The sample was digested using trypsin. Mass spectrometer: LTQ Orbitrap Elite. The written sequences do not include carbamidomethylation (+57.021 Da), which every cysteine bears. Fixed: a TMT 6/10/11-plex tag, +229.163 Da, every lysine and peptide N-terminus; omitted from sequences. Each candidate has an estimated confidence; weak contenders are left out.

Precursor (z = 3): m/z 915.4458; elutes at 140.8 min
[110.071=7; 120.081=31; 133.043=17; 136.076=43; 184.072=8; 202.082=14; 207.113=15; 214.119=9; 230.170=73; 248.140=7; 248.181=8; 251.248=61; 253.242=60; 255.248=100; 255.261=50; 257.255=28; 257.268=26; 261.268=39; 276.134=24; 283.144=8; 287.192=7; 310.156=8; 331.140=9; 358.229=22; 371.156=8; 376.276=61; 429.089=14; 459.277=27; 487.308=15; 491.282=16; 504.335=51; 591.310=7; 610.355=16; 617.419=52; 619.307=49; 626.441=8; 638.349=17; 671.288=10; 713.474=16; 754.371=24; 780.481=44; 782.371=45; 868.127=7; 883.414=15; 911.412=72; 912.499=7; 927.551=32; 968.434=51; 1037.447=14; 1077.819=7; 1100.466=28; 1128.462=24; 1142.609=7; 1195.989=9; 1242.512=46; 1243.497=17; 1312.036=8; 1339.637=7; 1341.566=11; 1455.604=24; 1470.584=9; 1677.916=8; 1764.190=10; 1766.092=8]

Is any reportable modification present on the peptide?
No, nothing to report.

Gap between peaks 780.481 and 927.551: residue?
The residue mass of phenylalanine (F) is 147.068, which matches the gap of 147.070.

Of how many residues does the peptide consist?
The peptide has 18 residues.

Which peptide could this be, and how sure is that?
QTCYEGCNVNSFQFYLQK - 99%

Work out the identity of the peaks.
* 376.28 = y1 +K
* 504.34 = y2 +Q
* 617.42 = y3 +L
* 780.48 = y4 +Y
* 927.55 = y5 +F
* 358.23 = b1 +Q
* 459.28 = b2 +T
* 619.31 = b3 +C
* 782.37 = b4 +Y
* 911.41 = b5 +E
* 968.43 = b6 +G
* 1128.46 = b7 +C
* 1242.51 = b8 +N
* 1341.57 = b9 +V
* 487.31 = y2-NH3
* 591.31 = a3
* 754.37 = a4
* 883.41 = a5
* 1100.47 = a7
* 184.07 = int(NS-H2O)
* 202.08 = int(NS)
* 214.12 = int(NV)
* 248.14 = int(FQ-CO)
* 276.13 = int(FQ)
* 120.08 = imm(F)
* 133.04 = imm(C(cam))
* 136.08 = imm(Y)
* 230.17 = intact tag

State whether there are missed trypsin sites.
It has none.

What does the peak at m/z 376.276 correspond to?
m/z 376.276 = y1; the last residue (K), charge 1+.

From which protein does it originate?
Histamine N-methyltransferase (A0A3Q2DCM0), residues 7 to 24.